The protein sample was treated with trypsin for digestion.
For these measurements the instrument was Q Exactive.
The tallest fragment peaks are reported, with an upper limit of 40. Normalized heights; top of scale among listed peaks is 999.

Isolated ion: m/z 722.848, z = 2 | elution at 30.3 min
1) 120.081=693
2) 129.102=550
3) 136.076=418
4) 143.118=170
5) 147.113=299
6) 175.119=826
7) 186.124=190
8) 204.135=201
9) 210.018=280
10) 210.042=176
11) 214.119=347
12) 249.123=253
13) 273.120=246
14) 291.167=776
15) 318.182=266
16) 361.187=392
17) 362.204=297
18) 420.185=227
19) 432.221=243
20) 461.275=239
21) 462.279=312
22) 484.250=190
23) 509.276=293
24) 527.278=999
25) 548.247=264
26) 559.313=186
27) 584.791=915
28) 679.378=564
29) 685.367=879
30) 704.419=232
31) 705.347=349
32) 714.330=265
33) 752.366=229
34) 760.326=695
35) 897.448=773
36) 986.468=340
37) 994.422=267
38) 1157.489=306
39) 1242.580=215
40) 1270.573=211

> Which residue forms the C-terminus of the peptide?
R, that is, arginine.

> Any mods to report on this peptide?
No reportable modification.

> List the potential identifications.
* FEDRPDYAYLR | 0.99

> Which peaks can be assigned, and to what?
* 175.119 = y1
* 685.367 = y5
* 897.448 = y7
* 527.278 = y8++
* 584.791 = y9++
* 548.247 = b4
* 760.326 = b6
* 994.422 = b8
* 1157.489 = b9
* 1270.573 = b10
* 249.123 = a2
* 1242.580 = a10
* 714.330 = p-NH3++
* 120.081 = imm. F
* 136.076 = imm. Y

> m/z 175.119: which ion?
Identity of m/z 175.119: y1 - the last residue (R), charge 1+.

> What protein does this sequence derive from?
Casein kinase I (Q6QNM1), residues 260 to 270.